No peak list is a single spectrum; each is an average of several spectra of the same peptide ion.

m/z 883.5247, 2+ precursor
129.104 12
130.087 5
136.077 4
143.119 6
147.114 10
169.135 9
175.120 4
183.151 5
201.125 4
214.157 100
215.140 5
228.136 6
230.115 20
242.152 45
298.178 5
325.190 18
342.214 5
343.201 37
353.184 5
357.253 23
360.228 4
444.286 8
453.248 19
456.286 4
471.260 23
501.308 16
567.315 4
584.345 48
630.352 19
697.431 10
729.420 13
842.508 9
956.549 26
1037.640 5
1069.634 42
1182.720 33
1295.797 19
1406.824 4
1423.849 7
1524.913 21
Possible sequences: {"[Carbamidomethyl]-AITQLILNLVEGSPIK": 0.99}
Calculated monoisotopic mass: 1765.0349 Da
Share of listed intensity explained: 91%
Cleavages seen: 13 of 15
Protein: Bifunctional polymyxin resistance protein ArnA (arnA, P77398)
Protein positions: 511-526
Protein's organism: Escherichia coli
Interpreted peaks: y1-H2O = 129.104, y1-NH3 = 130.087, y1 = 147.114, a2 = 214.157, internal IT = 215.140, internal LN = 228.136, internal TQ = 230.115, b2 = 242.152, internal SPI = 298.178, b3-H2O = 325.190, b3 = 343.201, y3 = 357.253, y4 = 444.286, b4-H2O = 453.248, internal ITQL = 456.286, b4 = 471.260, y5 = 501.308, b5-NH3 = 567.315, b5 = 584.345, y6 = 630.352, b6 = 697.431, y7 = 729.420, y8 = 842.508, y9 = 956.549, b9 = 1037.640, y10 = 1069.634, y11 = 1182.720, y12 = 1295.797, y14 = 1524.913

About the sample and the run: Organism: Escherichia coli. The method of fragmentation was HCD.